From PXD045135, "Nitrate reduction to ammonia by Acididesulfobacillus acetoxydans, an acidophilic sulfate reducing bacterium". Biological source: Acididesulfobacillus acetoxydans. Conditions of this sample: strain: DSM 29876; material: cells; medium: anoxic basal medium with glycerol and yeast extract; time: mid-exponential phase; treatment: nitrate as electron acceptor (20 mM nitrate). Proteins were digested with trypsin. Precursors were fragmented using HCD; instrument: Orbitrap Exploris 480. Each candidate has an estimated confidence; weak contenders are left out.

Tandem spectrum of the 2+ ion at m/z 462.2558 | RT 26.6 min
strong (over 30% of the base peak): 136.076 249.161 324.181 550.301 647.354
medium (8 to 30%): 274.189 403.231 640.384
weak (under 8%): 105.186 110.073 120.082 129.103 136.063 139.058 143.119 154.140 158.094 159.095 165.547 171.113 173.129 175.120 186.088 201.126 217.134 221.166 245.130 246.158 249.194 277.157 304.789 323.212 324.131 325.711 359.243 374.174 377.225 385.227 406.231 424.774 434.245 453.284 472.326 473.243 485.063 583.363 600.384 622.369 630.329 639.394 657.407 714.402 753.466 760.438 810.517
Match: YLPFEVR
Confidence: secure, 99%
Mods: none; Formula: C45H66N10O11; Calculated monoisotopic mass: 922.4913 Da; Matched intensity: 81%; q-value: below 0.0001; Taxon: Acididesulfobacillus acetoxydans; Measured neutral mass: 922.497 Da
Explained peaks:
120.082,imm. F
136.076,imm. Y
158.094,y1-NH3
175.120,y1
217.134,int(PF-CO)
245.130,int(PF)
249.161,a2
274.189,y2
277.157,b2
324.181,y5++
374.174,int(PFE)
403.231,y3
473.243,int(PFEV)
550.301,y4
630.329,y5-NH3
647.354,y5
760.438,y6